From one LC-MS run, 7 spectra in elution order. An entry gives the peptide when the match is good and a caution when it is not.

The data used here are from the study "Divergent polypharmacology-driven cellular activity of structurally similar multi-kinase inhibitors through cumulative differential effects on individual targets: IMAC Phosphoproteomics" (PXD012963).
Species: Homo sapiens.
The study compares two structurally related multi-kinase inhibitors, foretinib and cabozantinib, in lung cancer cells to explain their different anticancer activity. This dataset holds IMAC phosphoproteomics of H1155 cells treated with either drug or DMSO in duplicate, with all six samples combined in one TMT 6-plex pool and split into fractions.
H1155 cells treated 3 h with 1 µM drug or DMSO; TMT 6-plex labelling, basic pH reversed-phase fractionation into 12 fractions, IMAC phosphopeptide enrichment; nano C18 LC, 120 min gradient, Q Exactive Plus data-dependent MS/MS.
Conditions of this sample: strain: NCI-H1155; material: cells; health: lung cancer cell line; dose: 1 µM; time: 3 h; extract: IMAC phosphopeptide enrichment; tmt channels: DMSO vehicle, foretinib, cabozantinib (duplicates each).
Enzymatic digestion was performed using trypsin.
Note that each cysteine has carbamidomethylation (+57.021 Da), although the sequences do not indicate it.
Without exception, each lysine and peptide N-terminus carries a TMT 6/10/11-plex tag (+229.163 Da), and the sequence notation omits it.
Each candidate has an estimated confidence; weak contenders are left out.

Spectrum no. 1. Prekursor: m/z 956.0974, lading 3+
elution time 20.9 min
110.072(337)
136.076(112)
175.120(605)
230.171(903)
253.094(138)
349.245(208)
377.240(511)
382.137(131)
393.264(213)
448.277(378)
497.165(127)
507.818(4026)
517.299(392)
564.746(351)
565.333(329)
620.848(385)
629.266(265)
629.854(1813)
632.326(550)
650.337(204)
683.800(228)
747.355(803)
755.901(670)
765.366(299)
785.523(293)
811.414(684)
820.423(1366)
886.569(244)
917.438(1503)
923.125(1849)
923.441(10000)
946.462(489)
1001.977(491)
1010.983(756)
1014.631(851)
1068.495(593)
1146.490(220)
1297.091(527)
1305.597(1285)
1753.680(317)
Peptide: FASDDEHDEHDEN(deam)GAT(ph)GPVKR at M+1 - 0.85 / none of these - 0.15
Mods: deamidation on N13 and phosphorylation on T16
Annotated peaks: 110.07 -> imm(H), 175.12 -> y1, 230.17 -> whole tag, 349.25 -> a1, 377.24 -> b1, 382.14 -> int(DEH), 393.26 -> y5²⁺, 448.28 -> b2, 497.17 -> int(DDEH), 517.30 -> b3-H2O, 564.75 -> b8-H2O²⁺, 620.85 -> y10-H3PO4²⁺, 629.27 -> b9-H2O²⁺, 632.33 -> b4-H2O, 650.34 -> b4, 747.36 -> b5-H2O, 765.37 -> b5, 785.52 -> y5, 811.41 -> y13-H3PO4²⁺, 1001.98 -> y16-H3PO4²⁺, 1146.49 -> b8, 1297.09 -> b20-H3PO4²⁺, 1753.68 -> b13-H2O

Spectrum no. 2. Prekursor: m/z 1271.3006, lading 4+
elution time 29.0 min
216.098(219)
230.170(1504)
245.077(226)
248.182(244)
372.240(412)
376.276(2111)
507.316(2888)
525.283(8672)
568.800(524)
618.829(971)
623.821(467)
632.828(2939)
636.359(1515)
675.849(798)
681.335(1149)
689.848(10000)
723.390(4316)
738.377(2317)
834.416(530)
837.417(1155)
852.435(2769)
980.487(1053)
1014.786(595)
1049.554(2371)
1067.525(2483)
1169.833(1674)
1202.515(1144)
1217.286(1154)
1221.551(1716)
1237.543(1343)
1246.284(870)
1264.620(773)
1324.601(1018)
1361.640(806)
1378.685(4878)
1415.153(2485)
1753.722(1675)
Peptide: RQSGLYDSQNPPTVNNCAQDRES(ph)PDGS(ph)YTEEQSQESEMK at M+2 - 0.40 / RQSGLYDSQNPPTVNNCAQDRES(ph)PDGSYT(ph)EEQSQESEMK at M+2 - 0.20 / RQSGLYDSQNPPTVNNCAQDRES(ph)PDGSY(ph)TEEQSQESEMK at M+2 - 0.10 / none of these - 0.30
Same sequence; the site is what is uncertain.
Annotated peaks for the first candidate: 216.10 -> int(QS), 230.17 -> whole tag, 376.28 -> y1, 507.32 -> y2, 525.28 -> b7²⁺, 568.80 -> b8²⁺, 623.82 -> b9-H2O²⁺, 632.83 -> b9²⁺, 636.36 -> y3, 681.34 -> b10-NH3²⁺, 689.85 -> b10²⁺, 723.39 -> y4, 738.38 -> b11²⁺, 834.42 -> y5-H2O, 837.42 -> b13²⁺, 852.44 -> y5, 980.49 -> y6, 1049.55 -> b7, 1067.53 -> y7, 1378.69 -> b10, 1415.15 -> b23-H3PO4²⁺

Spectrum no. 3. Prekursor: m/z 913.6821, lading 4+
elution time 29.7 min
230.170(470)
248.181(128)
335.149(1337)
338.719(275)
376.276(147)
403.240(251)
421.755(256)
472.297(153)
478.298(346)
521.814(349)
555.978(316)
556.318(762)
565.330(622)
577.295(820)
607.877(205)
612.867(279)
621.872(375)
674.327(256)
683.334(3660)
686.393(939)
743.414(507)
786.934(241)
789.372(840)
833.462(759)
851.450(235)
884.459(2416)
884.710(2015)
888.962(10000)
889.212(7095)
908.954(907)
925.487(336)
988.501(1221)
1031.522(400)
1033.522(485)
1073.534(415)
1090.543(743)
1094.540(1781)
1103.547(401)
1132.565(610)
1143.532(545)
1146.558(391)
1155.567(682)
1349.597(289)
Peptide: ELSQCNCIDLSKS(ph)PDPDKSTGTDCR at M+1 - 0.70 / ELSQCNCIDLS(ph)KSPDPDKSTGTDCR at M+1 - 0.10 / none of these - 0.20
Same sequence; the site is what is uncertain.
Annotated peaks for the first candidate: 230.17 -> whole tag, 335.15 -> y2, 472.30 -> b2, 577.30 -> y8²⁺, 674.33 -> y10-H2O²⁺, 683.33 -> y10²⁺, 789.37 -> y12²⁺, 988.50 -> b13-H3PO4²⁺, 1094.54 -> b15-H3PO4²⁺, 1143.53 -> b15²⁺, 1349.60 -> b9

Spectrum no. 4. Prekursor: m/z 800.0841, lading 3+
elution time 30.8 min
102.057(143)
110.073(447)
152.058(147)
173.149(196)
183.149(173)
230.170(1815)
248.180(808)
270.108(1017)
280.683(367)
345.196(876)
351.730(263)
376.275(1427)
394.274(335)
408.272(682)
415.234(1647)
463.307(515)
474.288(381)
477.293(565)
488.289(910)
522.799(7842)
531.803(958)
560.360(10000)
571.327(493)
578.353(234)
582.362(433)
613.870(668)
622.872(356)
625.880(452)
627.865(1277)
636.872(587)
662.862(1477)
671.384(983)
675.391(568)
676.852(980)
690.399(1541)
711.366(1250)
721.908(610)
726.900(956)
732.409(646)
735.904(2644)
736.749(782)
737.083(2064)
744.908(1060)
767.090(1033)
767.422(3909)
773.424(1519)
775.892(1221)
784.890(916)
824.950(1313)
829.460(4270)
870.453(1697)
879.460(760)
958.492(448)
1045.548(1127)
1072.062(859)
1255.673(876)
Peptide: DKLCS(ph)PLSEPGDPSK at M+1 - 0.99
Mods: phosphorylation on S5
Annotated peaks: 230.17 -> whole tag, 270.11 -> int(PGD), 280.68 -> y3²⁺, 345.20 -> b1, 351.73 -> b2²⁺, 376.28 -> y1, 408.27 -> b3²⁺, 415.23 -> y6²⁺, 463.31 -> y2, 488.29 -> b4²⁺, 522.80 -> b5-H3PO4²⁺, 560.36 -> y3, 571.33 -> b6-H3PO4²⁺, 627.87 -> b7-H3PO4²⁺, 671.38 -> b8-H3PO4²⁺, 675.39 -> y4, 676.85 -> b7²⁺, 711.37 -> b8-H2O²⁺, 732.41 -> y5, 735.90 -> b9-H3PO4²⁺, 767.09 -> parent-H3PO4³⁺, 767.42 -> parent-H3PO4³⁺ isotope, 775.89 -> b9-H2O²⁺, 784.89 -> b9²⁺, 829.46 -> y6, 870.45 -> b12-H3PO4²⁺, 1255.67 -> y10

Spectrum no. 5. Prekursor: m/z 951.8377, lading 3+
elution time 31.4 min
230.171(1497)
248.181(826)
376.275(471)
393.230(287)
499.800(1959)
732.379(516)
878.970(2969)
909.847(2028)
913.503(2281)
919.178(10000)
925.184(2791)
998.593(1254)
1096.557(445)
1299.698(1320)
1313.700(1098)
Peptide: YGQFSGLNPGGRPIT(ph)PPRNSAK at M+1 - 0.60 / none of these - 0.40
Annotated peaks: 230.17 -> whole tag, 376.28 -> y1, 393.23 -> b1, 499.80 -> y7²⁺, 732.38 -> b12²⁺, 878.97 -> y14²⁺, 998.59 -> y7, 1096.56 -> b8

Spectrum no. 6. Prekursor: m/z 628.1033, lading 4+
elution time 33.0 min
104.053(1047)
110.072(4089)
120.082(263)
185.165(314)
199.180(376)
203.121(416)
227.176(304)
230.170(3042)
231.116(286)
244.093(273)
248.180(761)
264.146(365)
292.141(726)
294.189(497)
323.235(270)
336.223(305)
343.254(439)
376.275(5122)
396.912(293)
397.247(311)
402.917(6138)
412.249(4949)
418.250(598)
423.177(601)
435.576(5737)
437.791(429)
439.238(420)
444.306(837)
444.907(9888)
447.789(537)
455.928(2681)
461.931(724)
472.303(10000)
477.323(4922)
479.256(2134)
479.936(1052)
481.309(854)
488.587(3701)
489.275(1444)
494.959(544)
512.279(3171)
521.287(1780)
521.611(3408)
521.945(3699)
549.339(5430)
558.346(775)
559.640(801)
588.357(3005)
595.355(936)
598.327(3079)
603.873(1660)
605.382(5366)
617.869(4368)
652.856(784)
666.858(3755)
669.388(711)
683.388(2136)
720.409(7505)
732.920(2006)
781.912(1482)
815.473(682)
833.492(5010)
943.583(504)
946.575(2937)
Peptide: ISSKS(ph)PGHMVILDQTK at M+1 - 0.85 / IS(ph)SKSPGHMVILDQTK at M+1 - 0.10 / ISS(ph)KSPGHMVILDQTK at M+1 - 0.05
Same sequence; the site is what is uncertain.
Mods: phosphorylation on S5
Annotated peaks for the first candidate: 104.05 -> imm(M), 110.07 -> imm(H), 199.18 -> int(IL-CO), 203.12 -> int(MV-CO), 227.18 -> int(IL), 230.17 -> whole tag, 231.12 -> int(MV), 244.09 -> int(DQ), 292.14 -> int(PGH), 294.19 -> y3-H2O²⁺, 343.25 -> b1, 376.28 -> y1, 437.79 -> b4²⁺, 444.91 -> b8³⁺, 472.30 -> b5-H3PO4²⁺, 477.32 -> y2, 488.59 -> b9³⁺, 521.29 -> b5²⁺, 521.61 -> b10³⁺, 521.95 -> b10³⁺ isotope, 549.34 -> b7-H3PO4²⁺, 588.36 -> y3-NH3, 598.33 -> b7²⁺, 605.38 -> y3, 617.87 -> b8-H3PO4²⁺, 666.86 -> b8²⁺, 683.39 -> b9-H3PO4²⁺, 720.41 -> y4, 732.92 -> b10-H3PO4²⁺, 781.91 -> b10²⁺, 833.49 -> y5, 946.58 -> y6

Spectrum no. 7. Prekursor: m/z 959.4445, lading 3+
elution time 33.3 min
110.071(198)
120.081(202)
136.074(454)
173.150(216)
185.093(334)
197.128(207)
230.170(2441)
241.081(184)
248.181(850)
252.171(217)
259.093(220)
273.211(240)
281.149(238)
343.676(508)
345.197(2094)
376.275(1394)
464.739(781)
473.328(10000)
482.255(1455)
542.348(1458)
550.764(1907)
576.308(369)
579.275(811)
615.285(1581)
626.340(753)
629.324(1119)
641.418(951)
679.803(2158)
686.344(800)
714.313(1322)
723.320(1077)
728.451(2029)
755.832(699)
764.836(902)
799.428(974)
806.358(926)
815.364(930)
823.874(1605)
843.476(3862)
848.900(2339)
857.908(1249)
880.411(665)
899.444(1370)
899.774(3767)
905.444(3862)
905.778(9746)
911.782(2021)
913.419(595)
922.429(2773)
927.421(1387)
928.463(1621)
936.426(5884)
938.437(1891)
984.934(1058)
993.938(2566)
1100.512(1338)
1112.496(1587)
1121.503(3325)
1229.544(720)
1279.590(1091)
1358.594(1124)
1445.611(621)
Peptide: DHFGLEGDEESTM(ox)LEDSVS(ph)PK - 0.90
Mods: oxidation on M13 and phosphorylation on S19
Annotated peaks: 110.07 -> imm(H), 120.08 -> imm(F), 230.17 -> whole tag, 241.08 -> int(EE-H2O), 259.09 -> int(EE), 343.68 -> b4²⁺, 345.20 -> b1, 376.28 -> y1, 464.74 -> b6²⁺, 473.33 -> y2, 482.26 -> b2, 542.35 -> y3-H3PO4, 550.76 -> b8²⁺, 615.29 -> b9²⁺, 629.32 -> b3, 641.42 -> y4-H3PO4, 679.80 -> b10²⁺, 686.34 -> b4, 714.31 -> b11-H2O²⁺, 723.32 -> b11²⁺, 728.45 -> y5-H3PO4, 764.84 -> b12-H2O²⁺, 799.43 -> b5, 815.36 -> y12-H2O²⁺, 843.48 -> y6-H3PO4, 928.46 -> b6, 1100.51 -> b8, 1358.59 -> b10